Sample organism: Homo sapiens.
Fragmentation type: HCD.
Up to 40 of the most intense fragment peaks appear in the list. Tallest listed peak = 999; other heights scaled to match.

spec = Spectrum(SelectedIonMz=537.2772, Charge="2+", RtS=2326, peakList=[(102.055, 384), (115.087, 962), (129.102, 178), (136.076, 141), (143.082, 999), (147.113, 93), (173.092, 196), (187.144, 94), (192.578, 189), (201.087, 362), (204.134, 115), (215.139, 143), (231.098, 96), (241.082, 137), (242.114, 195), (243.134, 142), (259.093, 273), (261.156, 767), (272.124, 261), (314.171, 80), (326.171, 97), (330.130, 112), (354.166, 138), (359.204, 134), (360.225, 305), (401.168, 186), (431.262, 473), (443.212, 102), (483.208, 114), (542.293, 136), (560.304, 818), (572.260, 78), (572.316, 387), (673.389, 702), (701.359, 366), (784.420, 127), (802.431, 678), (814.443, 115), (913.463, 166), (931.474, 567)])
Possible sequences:
- AAEEIEAVGGK (prob. 0.99)
Matched intensity: 82%; Bond coverage: 9 of 10; Source protein: Hydroxysteroid dehydrogenase-like protein 2 (HSDL2, Q6YN16)
Fragment assignments: 147.113 y1, 204.134 y2, 261.156 y3, 360.225 y4, 431.262 y5, 560.304 y6, 673.389 y7, 802.431 y8, 931.474 y9, 143.082 b2, 272.124 b3, 401.168 b4, 129.102 y1-18, 542.293 y6-18, 784.420 y8-18, 913.463 y9-18, 115.087 a2, 173.092 int AE-28, 201.087 int AE, 215.139 int EI-28, 231.098 int EE-28, 241.082 int EE-18, 243.134 int EI, 259.093 int EE, 314.171 int IEA, 330.130 int AEE, 443.212 int AEEI, 102.055 Imm-E